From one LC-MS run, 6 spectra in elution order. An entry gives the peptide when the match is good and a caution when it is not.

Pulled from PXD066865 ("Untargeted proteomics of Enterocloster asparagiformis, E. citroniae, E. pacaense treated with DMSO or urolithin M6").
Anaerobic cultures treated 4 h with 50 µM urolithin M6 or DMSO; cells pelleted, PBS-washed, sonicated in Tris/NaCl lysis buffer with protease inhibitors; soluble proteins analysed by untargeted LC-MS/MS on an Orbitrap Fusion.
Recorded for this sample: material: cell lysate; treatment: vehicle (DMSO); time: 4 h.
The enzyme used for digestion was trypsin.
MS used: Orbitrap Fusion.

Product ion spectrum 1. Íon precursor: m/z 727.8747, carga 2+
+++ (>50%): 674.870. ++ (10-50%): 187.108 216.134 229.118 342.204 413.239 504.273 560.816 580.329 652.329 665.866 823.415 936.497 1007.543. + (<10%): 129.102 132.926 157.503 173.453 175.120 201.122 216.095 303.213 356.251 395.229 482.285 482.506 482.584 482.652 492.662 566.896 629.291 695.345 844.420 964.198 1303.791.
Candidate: unidentified

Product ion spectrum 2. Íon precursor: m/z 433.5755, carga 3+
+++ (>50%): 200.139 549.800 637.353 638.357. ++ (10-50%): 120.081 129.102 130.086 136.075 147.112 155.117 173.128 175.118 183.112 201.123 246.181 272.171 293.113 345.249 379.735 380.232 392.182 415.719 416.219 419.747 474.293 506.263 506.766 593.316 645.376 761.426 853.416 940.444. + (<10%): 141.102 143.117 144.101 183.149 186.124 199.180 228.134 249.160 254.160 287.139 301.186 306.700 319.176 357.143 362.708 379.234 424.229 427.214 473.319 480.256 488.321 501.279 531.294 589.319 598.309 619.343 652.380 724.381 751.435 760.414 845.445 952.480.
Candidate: LSPRPEPFEVK 95%
Modifications: none
Annotated peaks:
147.11 → y1
246.18 → y2
619.34 → y5
845.45 → y7
501.28 → y8++
549.80 → y9++
593.32 → y10++
201.12 → b2
129.10 → y1-H2O
130.09 → y1-NH3
183.11 → b2-H2O
173.13 → a2
480.26 → PRPE internal
724.38 → PRPEPF internal
120.08 → imm F

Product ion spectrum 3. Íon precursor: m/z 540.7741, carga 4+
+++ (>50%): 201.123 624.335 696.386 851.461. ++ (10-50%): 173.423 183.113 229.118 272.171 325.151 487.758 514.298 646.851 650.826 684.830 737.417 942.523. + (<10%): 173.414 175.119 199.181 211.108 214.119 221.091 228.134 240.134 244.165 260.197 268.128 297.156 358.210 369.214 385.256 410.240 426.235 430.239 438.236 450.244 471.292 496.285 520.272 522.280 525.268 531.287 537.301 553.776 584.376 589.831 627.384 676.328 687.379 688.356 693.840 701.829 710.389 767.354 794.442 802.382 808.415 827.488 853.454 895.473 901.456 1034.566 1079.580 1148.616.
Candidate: EKNSDIQYHIGTM[Oxidation]IEIPR 90%
Modifications: oxidation on M13
Annotated peaks:
175.12 → y1
272.17 → y2
385.26 → y3
514.30 → y4
627.38 → y5
438.24 → y7++
693.84 → b12++
767.35 → b13++
496.29 → y4-H2O
240.13 → b2-H2O
684.83 → b12-H2O++

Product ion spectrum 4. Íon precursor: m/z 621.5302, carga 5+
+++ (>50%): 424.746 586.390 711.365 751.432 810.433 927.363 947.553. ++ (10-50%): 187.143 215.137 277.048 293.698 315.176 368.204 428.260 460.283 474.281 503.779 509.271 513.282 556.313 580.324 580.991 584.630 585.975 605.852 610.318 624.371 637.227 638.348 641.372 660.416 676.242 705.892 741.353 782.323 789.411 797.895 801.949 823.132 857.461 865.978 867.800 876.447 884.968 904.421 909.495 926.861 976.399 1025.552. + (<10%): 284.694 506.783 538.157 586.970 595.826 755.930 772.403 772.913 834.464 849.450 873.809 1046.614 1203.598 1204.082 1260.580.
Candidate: LAGGGEPGTGGGERGDLLVEAVVSQHPIFKR 90%
Modifications: none
Annotated peaks:
660.42 → y5
506.78 → y8++
556.31 → y9++
605.85 → y10++
641.37 → y11++
705.89 → y12++
873.81 → y25+++
741.35 → b17++
797.90 → b18++

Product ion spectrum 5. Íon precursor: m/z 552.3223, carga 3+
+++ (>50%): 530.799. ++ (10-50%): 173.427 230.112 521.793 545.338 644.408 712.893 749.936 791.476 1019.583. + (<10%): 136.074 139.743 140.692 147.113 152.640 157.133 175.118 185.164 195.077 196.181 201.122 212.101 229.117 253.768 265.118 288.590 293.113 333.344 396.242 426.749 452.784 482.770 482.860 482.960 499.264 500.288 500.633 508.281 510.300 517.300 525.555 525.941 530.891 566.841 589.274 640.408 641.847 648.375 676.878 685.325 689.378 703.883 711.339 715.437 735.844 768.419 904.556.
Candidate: GVKELLYHVNELLK 75%
Annotated peaks:
147.11 → y1
715.44 → y6
426.75 → y7++
508.28 → y8++
749.94 → y12++
640.41 → b6
641.85 → b11++
676.88 → y11-H2O++
510.30 → b5-NH3
689.38 → b12-H2O++
136.07 → imm Y
Apparently also in the isolation window: TQEYIDLFVELRK, 3+, precursor 551.97. Ions: b2 230.11, y4 545.34, y5 644.41, y6 791.48, y8 1019.58

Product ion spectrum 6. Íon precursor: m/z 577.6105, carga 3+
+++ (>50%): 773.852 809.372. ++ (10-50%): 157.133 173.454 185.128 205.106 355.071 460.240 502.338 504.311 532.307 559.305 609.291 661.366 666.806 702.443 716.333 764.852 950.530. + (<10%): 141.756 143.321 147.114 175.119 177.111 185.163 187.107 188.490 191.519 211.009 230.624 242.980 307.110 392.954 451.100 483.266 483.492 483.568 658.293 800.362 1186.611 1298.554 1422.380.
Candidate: no reliable match